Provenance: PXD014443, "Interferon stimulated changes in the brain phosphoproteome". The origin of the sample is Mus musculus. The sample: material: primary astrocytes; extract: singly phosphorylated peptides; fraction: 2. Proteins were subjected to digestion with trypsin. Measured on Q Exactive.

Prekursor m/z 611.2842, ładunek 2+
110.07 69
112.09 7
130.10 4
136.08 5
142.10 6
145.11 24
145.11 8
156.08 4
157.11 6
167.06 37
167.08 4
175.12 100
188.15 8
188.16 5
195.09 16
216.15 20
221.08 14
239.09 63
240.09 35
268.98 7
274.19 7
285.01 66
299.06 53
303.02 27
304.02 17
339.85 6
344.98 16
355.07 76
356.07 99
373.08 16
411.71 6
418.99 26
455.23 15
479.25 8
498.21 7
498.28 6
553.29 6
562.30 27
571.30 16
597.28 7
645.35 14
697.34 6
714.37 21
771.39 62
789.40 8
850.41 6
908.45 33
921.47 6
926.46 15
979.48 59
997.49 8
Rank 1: (itraq4)-AHGS(ph)FSHVR, secure
Modified residues: an iTRAQ 4-plex tag on the N-terminus and phosphorylation on S4; Chemical formula: C47[13C]3H77N17[15N]O16P; Share of listed intensity explained: 35%; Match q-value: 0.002; Source protein: EH domain-binding protein 1-like protein 1 (Ehbp1l1, Q99MS7); Position in protein: 1457-1465; Precursor neutral mass: 1220.554 Da
Fragment annotation: 110.07 -> imm H, 112.09 -> imm R-17, 145.11 -> cleaved tag, 157.11 -> y1-18, 175.12 -> y1, 188.15 -> a1, 216.15 -> b1, 274.19 -> y2, 479.25 -> b4-98, 498.28 -> y4, 562.30 -> precursor-98^2, 645.35 -> y5, 714.37 -> y6-98, 771.39 -> y7-98, 850.41 -> b7-98, 908.45 -> y8-98